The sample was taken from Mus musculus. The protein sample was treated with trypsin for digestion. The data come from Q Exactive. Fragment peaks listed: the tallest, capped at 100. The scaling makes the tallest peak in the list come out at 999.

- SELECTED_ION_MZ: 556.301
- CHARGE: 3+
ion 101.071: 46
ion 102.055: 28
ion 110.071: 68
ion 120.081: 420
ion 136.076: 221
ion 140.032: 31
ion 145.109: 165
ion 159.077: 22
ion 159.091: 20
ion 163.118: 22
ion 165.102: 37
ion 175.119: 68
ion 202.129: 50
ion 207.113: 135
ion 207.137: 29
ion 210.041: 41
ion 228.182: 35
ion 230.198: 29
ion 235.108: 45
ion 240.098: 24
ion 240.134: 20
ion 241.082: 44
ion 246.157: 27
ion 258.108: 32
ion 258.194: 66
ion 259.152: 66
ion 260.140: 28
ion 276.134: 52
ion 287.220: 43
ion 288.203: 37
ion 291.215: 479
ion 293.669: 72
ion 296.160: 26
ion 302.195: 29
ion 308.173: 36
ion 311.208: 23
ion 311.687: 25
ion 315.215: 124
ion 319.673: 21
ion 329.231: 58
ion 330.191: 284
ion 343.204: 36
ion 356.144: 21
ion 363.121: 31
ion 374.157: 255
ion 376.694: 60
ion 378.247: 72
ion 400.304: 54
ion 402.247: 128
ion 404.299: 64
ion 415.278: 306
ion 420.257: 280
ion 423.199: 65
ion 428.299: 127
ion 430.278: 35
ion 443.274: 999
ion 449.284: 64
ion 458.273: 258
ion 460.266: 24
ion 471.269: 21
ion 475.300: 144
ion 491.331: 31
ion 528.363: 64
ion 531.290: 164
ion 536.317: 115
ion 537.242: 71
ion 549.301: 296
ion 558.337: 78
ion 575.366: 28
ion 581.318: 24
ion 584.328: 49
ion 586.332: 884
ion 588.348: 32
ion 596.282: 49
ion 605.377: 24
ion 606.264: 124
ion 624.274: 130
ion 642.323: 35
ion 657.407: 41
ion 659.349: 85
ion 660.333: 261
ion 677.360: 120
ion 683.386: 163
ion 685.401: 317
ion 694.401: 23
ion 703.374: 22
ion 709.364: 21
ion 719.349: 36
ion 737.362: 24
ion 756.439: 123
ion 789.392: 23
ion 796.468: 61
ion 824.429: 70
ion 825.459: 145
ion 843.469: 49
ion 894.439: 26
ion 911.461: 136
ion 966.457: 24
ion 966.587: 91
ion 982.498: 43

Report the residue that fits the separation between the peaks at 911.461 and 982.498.
The match is alanine (A): gap 71.037, residue mass 71.037.

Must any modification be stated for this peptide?
Yes, the peptide is modified: an iTRAQ 4-plex tag on the N-terminus and an iTRAQ 4-plex tag on K12.

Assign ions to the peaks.
immonium Q at 101.071; immonium E at 102.055; immonium F at 120.081; tag ion at 145.109; int. AS at 159.077; int. SF-CO at 207.113; a1 at 230.198; int. SF at 235.108; int. EQ-H2O at 240.098; int. EQ at 258.108; b1 at 258.194; int. FQ at 276.134; y1 at 291.215; b2 at 329.231; y2-H2O at 402.247; y2 at 420.257; a3 at 430.278; b3 at 458.273; y3-H2O at 531.290; y3 at 549.301; a4 at 558.337; b4 at 586.332; a5 at 657.407; y4-H2O at 659.349; y4-NH3 at 660.333; y4 at 677.360; b5 at 685.401; b6 at 756.439; y5 at 824.429; b7-H2O at 825.459; b7 at 843.469; y6-NH3 at 894.439; y6 at 911.461; y7 at 982.498

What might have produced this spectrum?
(+144.10)-IAEQVASFQEEK(+144.10)
Est. probability: 99%
Not ruled out: none

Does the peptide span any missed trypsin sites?
The peptide contains none.

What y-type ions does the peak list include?
y1, y2, y3, y4, y5, y6 and y7.

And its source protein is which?
Catenin alpha-1 (Ctnna1, P26231), residues 684 to 695.

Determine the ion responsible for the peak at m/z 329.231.
The signal at m/z 329.231 corresponds to b2, namely the first 2 residues (IA), charge 1+.